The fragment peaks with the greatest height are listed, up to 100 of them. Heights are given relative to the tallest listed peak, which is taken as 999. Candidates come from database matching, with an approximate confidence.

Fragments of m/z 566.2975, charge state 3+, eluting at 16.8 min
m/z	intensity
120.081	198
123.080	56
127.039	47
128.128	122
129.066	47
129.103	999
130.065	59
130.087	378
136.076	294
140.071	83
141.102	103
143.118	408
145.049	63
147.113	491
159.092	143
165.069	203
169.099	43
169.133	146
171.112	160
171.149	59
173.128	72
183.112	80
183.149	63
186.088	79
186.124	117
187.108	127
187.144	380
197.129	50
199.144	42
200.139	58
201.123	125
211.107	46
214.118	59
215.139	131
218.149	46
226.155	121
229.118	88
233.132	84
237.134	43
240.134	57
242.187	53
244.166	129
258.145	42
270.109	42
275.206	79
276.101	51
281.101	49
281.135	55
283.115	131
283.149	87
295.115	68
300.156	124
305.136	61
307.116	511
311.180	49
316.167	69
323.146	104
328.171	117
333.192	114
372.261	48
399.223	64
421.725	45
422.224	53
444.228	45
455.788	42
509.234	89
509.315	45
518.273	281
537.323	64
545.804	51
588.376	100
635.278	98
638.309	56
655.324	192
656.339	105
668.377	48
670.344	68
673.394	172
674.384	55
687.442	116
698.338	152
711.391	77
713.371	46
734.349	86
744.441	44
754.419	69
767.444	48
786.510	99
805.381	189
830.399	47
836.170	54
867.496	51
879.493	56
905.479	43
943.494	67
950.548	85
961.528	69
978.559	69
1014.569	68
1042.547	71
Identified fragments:
- imm F, 120.081
- y1-H2O, 129.103
- y1-NH3, 130.087
- y1, 147.113
- imm W, 159.092
- b2, 276.101
- GPR internal, 311.180
- y2-NH3, 316.167
- HGQ internal, 323.146
- y5²⁺, 328.171
- y2, 333.192
- y3-NH3, 444.228
- y4, 518.273
- y5-NH3, 638.309
- y5, 655.324
- y12²⁺, 711.391
- b7, 830.399
- y7, 867.496
- b8, 943.494
- b9-CH4SO, 978.559
- y8, 1014.569
- b9, 1042.547
Matches:
- M(ox)QGPRPFLVHGQWK, probability 99%
PTMs: oxidation on M1 | Molecular formula: C78H117N23O18S | Error: +2.3 ppm | Share of listed intensity explained: 33% | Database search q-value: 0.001 | Protein's organism: Nitrospira moscoviensis

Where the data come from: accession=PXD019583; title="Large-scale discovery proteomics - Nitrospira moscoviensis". In terms of species, the sample is from Nitrospira moscoviensis. The proteins were cleaved with trypsin. Acquisition was done on Q Exactive.